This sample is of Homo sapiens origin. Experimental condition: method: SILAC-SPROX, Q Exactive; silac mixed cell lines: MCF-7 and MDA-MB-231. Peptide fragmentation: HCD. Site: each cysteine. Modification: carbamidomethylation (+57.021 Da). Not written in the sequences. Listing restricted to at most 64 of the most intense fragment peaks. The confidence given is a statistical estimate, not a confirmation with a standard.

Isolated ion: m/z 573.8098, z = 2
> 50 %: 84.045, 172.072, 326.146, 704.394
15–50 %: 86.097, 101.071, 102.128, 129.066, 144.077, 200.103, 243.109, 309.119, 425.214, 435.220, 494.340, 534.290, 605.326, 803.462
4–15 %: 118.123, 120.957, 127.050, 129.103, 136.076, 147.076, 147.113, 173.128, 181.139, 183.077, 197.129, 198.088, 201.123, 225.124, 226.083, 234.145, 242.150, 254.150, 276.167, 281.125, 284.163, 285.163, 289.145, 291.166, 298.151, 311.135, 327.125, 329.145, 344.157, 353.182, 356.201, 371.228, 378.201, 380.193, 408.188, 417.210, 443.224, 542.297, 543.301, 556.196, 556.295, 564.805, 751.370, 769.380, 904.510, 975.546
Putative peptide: [+43.0058]-QATVVAVGSGSK
Conf.: 99%
Elemental formula: C47H83N15O18 | Calculated monoisotopic mass: 1145.6041 Da | Intensity explained: 65% | Cleavages seen: 11 of 11 | Source protein: 10 kDa heat shock protein, mitochondrial (HSPE1, P61604) | Neutral mass: 1145.605 Da | Order not fixed by the main ion series: none
Assignments: imm Q-NH3 (84.045), imm Q (101.071), y1-H2O (129.103), a1 (144.077), y1 (147.113), b1 (172.072), internal TV-CO (173.128), internal TV (201.123), b2-NH3 (226.083), y2 (234.145), b2 (243.109), y3 (291.166), b3-H2O (326.146), b3 (344.157), internal ATVV (371.228), y4 (378.201), y5-H2O (417.210), b4-H2O (425.214), y5 (435.220), b4 (443.224), y6 (534.290), b5 (542.297), precursor-H2O^2 (564.805), y7 (605.326), y8 (704.394), y9 (803.462), y10 (904.510), y11 (975.546)